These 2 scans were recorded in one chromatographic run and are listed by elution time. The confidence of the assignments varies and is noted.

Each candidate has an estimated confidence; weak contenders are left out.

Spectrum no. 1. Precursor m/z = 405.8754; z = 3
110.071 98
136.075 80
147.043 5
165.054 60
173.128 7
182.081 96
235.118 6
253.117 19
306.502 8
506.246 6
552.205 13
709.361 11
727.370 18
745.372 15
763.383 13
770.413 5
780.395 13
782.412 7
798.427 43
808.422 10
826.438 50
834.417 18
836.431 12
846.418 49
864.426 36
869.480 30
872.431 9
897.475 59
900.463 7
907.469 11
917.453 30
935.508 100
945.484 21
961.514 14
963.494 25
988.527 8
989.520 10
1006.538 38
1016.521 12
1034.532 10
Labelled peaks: nothing assigned
Match: unidentified
Precursor neutral mass: 1214.604 Da

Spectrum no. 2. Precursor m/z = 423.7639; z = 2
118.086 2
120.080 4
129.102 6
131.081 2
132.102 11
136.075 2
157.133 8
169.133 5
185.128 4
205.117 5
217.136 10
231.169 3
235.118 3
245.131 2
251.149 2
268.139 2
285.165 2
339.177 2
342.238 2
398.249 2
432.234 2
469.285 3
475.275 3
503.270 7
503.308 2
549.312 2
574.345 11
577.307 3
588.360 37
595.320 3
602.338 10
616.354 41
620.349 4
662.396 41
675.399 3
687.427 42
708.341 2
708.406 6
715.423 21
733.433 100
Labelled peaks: y1 = 132.102, y2 = 231.169, y6 = 662.396, y7 = 733.433, b2 = 185.128, b4 = 398.249, b5 = 469.285, b6 = 616.354, b7 = 715.423, a2 = 157.133, a6 = 588.360, a7 = 687.427, AGR internal = 285.165, GRAF internal = 432.234, F immonium = 120.080
Match: IAGRAFVL (confidence 0.95)
Explained intensity: 76% | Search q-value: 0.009 | Precursor neutral mass: 845.513 Da

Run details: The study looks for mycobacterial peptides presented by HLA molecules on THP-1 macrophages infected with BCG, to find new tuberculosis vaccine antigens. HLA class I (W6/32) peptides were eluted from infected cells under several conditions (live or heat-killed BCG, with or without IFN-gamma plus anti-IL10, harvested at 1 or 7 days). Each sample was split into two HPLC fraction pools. Sample details: organism: Homo sapiens infected with Mycobacterium bovis BCG; strain: THP-1; material: macrophage-like cells (PMA-differentiated); treatment: infection with BCG-GFP; extract: HLA class I-bound peptides (W6/32 immunoprecipitation); fraction: pooled even HPLC fractions. Peptides analyzed as is, no protease digest. Instrument used: Orbitrap Fusion Lumos.